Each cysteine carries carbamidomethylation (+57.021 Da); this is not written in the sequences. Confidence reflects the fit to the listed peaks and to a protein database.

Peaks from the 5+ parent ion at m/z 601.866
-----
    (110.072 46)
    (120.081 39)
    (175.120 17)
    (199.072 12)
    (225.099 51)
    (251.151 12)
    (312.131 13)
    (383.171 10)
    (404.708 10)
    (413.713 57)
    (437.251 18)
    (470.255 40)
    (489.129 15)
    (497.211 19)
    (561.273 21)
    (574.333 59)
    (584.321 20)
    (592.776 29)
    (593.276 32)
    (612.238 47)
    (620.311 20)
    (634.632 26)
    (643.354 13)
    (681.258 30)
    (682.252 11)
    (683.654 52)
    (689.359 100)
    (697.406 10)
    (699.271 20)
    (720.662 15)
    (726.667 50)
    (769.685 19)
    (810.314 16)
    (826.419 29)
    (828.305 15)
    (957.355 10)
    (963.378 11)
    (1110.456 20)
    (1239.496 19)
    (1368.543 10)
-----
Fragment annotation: 175.12 [y1] | 574.33 [y5] | 689.36 [y6] | 826.42 [y7] | 413.71 [y7^2] | 470.26 [y8^2] | 620.31 [y12^2] | 634.63 [y17^3] | 683.65 [y18^3] | 726.67 [y19^3] | 769.69 [y20^3] | 225.10 [b2] | 312.13 [b3] | 383.17 [b4] | 497.21 [b5] | 612.24 [b6] | 699.27 [b7] | 957.36 [b9] | 404.71 [y7-H2O^2] | 681.26 [b7-H2O] | 251.15 [int LH] | 110.07 [immonium H] | 120.08 [immonium F]
Potential peptides:
1. SHSANDSEEFFREDDGGADLHN[Deamidated]ATNLR (confidence 95%)
Modifications: deamidation on N22; Formula: C123H181N39O50; Theoretical neutral mass: 3004.2819 Da; Order taken from the database: S1-H2, F11-D15, G16-D19, A23-L26

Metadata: The origin of the sample is Homo sapiens. Protein cleavage by trypsin. The experiment used HCD for fragmentation.